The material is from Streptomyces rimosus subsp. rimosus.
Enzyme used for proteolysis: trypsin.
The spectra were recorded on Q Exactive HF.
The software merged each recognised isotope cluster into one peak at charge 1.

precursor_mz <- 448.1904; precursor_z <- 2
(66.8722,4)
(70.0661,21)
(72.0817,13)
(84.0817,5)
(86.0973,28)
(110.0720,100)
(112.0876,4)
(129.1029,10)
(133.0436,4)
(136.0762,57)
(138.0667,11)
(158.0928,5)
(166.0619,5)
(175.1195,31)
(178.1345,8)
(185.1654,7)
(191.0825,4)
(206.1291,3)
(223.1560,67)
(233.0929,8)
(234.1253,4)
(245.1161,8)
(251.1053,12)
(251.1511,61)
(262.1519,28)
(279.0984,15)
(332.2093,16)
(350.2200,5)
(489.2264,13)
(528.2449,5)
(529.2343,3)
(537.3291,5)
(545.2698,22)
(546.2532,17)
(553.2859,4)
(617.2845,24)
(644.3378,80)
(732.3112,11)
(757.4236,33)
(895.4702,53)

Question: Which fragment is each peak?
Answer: 70.07: imm. P, 112.09: imm. R-NH3, 133.04: imm. C(cam), 136.08: imm. Y, 158.09: y1-NH3, 175.12: y1, 245.12: y4²⁺, 251.11: a2, 279.10: b2, 489.23: y4, 617.28: y6, 732.31: y7

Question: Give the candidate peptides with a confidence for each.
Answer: YDAGPGC[Carbamidomethyl]R
Certainty: very strong, 99%

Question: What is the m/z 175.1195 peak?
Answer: That peak, m/z 175.1195, is y1: the last residue (R), charge 1+.

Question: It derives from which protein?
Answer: Linear gramicidin synthase subunit D (lgrD5, A0ABY3YZT7), residues 221 to 228.

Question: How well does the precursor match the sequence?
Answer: The m/z should be 448.1900 in theory, so the error is +0.9 ppm.

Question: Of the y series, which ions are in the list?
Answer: y1, y4, y6 and y7.